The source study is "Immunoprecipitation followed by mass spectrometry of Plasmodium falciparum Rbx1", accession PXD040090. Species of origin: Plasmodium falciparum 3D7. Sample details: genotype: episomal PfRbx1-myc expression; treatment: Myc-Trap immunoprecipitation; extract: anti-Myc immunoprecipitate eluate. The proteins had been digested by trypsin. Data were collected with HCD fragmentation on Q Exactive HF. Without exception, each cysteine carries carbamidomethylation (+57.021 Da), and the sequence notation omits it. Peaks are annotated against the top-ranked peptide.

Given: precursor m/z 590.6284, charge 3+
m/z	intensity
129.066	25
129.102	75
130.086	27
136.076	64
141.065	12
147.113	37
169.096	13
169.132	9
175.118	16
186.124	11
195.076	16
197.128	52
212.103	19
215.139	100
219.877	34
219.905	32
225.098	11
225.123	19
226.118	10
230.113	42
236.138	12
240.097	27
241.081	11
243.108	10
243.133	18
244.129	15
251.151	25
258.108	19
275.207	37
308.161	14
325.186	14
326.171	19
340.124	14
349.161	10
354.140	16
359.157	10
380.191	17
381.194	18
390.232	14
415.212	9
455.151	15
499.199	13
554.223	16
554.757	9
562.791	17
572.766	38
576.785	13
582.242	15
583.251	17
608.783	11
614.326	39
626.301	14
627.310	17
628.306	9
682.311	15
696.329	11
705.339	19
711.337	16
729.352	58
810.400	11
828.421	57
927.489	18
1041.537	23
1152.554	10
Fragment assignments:
- 147.11: y1 +K
- 275.21: y2 +K
- 390.23: y3 +D
- 614.33: y5 +SH
- 828.42: y7 +VD
- 927.49: y8 +V
- 243.13: b2 +EL
- 129.10: y1-H2O
- 130.09: y1-NH3
- 810.40: y7-H2O
- 1152.55: y10-NH3
- 576.79: y10-NH3++
- 705.34: y12-NH3++
- 225.12: b2-H2O
- 326.17: b3-H2O
- 711.34: b6-H2O
- 682.31: b12-NH3++
- 215.14: a2
- 340.12: internal DSH
- 359.16: internal TQE
- 455.15: internal DSHD
Sequence: ELTQEQNVVDSHDKK, very strong, 99%
PTMs: none | Elemental formula: C73H120N22O29 | Calculated mass: 1768.8592 Da | Error: +2.4 ppm | Bonds covered: 7 of 14 | Protein's organism: Plasmodium falciparum | Measured neutral mass: 1768.863 Da | Order not fixed by the main ion series: E1-L2, T3-N7, V9-D10, S11-H12